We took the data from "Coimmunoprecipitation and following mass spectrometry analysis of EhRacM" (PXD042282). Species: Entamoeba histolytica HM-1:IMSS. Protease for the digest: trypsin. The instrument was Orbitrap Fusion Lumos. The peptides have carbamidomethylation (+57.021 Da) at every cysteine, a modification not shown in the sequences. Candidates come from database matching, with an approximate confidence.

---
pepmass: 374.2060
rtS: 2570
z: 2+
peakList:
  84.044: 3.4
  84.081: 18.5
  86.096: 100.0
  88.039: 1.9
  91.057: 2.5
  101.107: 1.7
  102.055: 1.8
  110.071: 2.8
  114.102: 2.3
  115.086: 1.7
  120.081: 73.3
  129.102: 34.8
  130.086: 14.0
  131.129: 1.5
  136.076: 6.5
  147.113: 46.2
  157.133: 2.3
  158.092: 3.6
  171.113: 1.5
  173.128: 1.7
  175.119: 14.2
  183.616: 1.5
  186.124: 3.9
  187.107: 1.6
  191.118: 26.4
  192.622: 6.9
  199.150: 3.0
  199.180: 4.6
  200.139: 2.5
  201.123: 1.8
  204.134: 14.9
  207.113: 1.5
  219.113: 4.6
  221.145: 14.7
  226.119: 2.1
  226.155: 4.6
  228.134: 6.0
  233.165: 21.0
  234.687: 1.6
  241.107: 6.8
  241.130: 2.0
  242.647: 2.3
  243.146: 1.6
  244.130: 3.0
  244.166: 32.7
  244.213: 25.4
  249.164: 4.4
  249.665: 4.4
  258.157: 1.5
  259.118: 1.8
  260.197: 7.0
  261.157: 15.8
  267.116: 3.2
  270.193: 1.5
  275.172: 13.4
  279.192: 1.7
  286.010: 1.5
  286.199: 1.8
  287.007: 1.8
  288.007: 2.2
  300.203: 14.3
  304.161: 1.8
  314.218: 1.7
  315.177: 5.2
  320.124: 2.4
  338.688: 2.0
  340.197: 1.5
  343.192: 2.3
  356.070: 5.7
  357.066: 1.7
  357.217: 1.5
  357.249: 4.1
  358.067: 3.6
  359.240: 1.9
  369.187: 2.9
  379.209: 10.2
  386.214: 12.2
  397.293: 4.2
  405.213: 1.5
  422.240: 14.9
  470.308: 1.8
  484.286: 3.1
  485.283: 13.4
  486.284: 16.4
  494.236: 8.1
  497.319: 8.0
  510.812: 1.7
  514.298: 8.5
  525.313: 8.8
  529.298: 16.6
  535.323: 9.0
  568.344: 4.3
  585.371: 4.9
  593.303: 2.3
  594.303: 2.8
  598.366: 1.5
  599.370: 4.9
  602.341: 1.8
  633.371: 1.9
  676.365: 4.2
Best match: AFGDIPK - fairly confident, 95%
Modified residues: none
Molecular formula: C35H54N8O10
Calculated mass: 746.3963 Da
Mass error: +1.5 ppm
Cleavages seen: 5 of 6
Protein: Ras GTPase-activating protein, putative (EHI_105250, C4M129)
Protein's organism: Entamoeba histolytica
Neutral mass: 746.397 Da
Fragment assignments: 84.081 (immonium K-NH3), 86.096 (immonium L/I), 88.039 (immonium D), 101.107 (immonium K), 120.081 (immonium F), 129.102 (y1-H2O), 130.086 (y1-NH3), 147.113 (y1), 191.118 (a2), 219.113 (b2), 226.155 (y2-H2O), 244.166 (y2), 320.124 (internal FGD), 338.688 (y6^2), 357.249 (y3), 529.298 (y5), 676.365 (y6)